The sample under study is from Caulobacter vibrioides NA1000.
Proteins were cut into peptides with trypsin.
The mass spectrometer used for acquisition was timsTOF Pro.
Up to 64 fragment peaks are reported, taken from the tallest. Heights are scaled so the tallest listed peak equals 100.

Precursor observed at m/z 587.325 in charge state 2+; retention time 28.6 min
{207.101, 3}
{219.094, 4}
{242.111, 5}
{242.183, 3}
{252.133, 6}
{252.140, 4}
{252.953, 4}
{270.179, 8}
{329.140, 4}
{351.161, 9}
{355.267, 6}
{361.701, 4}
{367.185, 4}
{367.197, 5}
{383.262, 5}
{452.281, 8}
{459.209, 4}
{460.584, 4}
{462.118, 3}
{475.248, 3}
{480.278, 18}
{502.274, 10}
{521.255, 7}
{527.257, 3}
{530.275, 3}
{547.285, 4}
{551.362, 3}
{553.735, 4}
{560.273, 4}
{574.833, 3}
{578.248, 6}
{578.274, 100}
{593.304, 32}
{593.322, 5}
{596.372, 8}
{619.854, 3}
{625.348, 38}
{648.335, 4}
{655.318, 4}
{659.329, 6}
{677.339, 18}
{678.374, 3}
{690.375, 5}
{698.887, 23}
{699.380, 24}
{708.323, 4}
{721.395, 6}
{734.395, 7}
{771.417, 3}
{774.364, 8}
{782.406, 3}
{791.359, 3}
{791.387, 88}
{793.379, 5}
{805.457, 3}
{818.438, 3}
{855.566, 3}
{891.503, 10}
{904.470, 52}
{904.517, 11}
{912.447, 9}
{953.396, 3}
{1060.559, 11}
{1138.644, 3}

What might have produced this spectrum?
LGVINVGDTTGK, firm, 99%

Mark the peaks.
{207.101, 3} ?
{219.094, 4} ?
{242.111, 5} ?
{242.183, 3} a3
{252.133, 6} ?
{252.140, 4} ?
{252.953, 4} ?
{270.179, 8} b3
{329.140, 4} ?
{351.161, 9} ?
{355.267, 6} a4
{361.701, 4} ?
{367.185, 4} ?
{367.197, 5} ?
{383.262, 5} b4
{452.281, 8} ?
{459.209, 4} ?
{460.584, 4} ?
{462.118, 3} ?
{475.248, 3} ?
{480.278, 18} b5-NH3
{502.274, 10} y10++
{521.255, 7} y5
{527.257, 3} ?
{530.275, 3} ?
{547.285, 4} ?
{551.362, 3} ?
{553.735, 4} ?
{560.273, 4} y6-H2O
{574.833, 3} ?
{578.248, 6} ?
{578.274, 100} y6
{593.304, 32} ?
{593.322, 5} ?
{596.372, 8} b6
{619.854, 3} ?
{625.348, 38} ?
{648.335, 4} ?
{655.318, 4} ?
{659.329, 6} y7-H2O
{677.339, 18} y7
{678.374, 3} ?
{690.375, 5} ?
{698.887, 23} ?
{699.380, 24} ?
{708.323, 4} ?
{721.395, 6} ?
{734.395, 7} ?
{771.417, 3} ?
{774.364, 8} y8-NH3
{782.406, 3} ?
{791.359, 3} ?
{791.387, 88} y8
{793.379, 5} ?
{805.457, 3} ?
{818.438, 3} ?
{855.566, 3} ?
{891.503, 10} ?
{904.470, 52} y9
{904.517, 11} ?
{912.447, 9} ?
{953.396, 3} ?
{1060.559, 11} y11
{1138.644, 3} ?

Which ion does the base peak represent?
What appears at m/z 578.274 is y6, namely the last 6 residues (GDTTGK), charge 1+.